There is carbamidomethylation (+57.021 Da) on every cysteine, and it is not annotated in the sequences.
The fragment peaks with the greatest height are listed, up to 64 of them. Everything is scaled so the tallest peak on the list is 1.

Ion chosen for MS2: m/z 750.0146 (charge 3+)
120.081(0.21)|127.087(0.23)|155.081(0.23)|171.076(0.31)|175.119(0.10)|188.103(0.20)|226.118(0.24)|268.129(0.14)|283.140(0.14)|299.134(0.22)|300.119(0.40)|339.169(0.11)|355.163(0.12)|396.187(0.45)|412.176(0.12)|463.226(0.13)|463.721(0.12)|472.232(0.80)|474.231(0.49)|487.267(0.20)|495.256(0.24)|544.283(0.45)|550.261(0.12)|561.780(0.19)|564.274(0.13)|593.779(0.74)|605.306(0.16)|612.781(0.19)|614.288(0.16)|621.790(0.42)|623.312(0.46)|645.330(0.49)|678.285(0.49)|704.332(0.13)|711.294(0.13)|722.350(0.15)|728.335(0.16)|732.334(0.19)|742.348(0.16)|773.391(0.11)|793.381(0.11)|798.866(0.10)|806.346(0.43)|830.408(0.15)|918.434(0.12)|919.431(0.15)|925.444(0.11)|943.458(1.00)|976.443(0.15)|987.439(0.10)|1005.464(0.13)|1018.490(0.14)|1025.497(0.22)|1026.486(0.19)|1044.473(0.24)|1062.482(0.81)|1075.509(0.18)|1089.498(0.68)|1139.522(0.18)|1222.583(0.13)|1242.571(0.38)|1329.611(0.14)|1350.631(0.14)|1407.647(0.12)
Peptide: GPAGPP(+15.99)GPP(+15.99)GTSGPP(+15.99)GLQGM(+15.99)P(+15.99)GER (confidence 0.60); or GPAGP(+15.99)PGPP(+15.99)GTSGPP(+15.99)GLQGM(+15.99)P(+15.99)GER (confidence 0.05)
Explained peaks (top candidate): 175.119 [y1] | 474.231 [y4] | 678.285 [y6] | 806.346 [y7] | 919.431 [y8] | 976.443 [y9] | 1089.498 [y10] | 593.779 [y11++] | 155.081 [b2] | 226.118 [b3] | 283.140 [b4] | 550.261 [b7] | 918.434 [b11] | 1005.464 [b12] | 1062.482 [b13] | 1329.611 [b16] | 614.288 [y6-CH4SO] | 1025.497 [y10-CH4SO] | 561.780 [y11-CH4SO++] | 742.348 [b9-H2O] | 1044.473 [b13-H2O] | 127.087 [a2] | 268.129 [GPP(+15.99) internal] | 300.119 [P(+15.99)GE internal] | 355.163 [SGPP(+15.99) internal]

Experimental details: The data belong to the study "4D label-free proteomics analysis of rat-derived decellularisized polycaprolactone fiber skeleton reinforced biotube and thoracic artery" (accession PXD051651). Source organism: Rattus norvegicus. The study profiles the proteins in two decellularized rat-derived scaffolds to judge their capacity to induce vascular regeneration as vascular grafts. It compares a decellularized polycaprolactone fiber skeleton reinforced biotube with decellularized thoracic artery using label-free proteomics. Recorded for this sample: material: decellularized polycaprolactone fiber reinforced biotube. The peptides result from digestion with trypsin. Fragmentation was carried out by HCD, with Orbitrap Fusion as the instrument.